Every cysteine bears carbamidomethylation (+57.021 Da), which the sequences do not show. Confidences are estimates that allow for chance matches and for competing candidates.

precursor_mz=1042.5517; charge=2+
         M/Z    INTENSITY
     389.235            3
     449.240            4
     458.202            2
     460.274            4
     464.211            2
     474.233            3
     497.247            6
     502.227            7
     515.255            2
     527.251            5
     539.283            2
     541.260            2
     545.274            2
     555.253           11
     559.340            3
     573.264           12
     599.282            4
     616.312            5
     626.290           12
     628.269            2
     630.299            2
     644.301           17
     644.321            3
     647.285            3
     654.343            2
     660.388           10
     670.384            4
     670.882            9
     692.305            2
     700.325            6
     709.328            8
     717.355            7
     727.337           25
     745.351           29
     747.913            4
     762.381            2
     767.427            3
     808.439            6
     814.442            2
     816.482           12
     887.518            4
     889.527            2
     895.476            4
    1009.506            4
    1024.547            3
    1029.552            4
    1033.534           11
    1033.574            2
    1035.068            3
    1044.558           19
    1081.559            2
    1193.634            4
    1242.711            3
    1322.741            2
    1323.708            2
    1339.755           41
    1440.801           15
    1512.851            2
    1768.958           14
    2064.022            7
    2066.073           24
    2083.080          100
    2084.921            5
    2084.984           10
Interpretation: ESVWAATPGGQLAGVTVAEIK (confident)
Formula: C93H150N24O30; Precursor error: -2.9 ppm; Matched intensity: 49%; Bond coverage: 12 of 20; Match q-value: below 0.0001; Source protein: Profilin (PROF1, C1BHQ1); Position in protein: 31-51; Order taken from the database: E1-V3, G9-L12, G14-V15, E19-K21
What each peak is: 1339.755 [y14], 745.351 [b7], 727.337 [b7-H2O], 644.301 [b6], 1440.801 [y15], 1768.958 [y18], 626.290 [b6-H2O], 816.482 [y8], 573.264 [b5], 1033.534 [precursor-H2O²⁺], 555.253 [b5-H2O], 660.388 [y6], 502.227 [b4], 717.355 [a7], 616.312 [a6], 747.913 [y16-NH3²⁺], 670.384 [y14²⁺], 460.274 [y4], 887.518 [y9], 474.233 [a4], 389.235 [y3], 559.340 [y5], 1242.711 [y13], 545.274 [a5], 1322.741 [y14-NH3]

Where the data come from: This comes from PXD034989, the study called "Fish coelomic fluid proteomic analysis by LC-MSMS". The enzyme used for digestion was trypsin. Spectra were acquired on timsTOF Pro.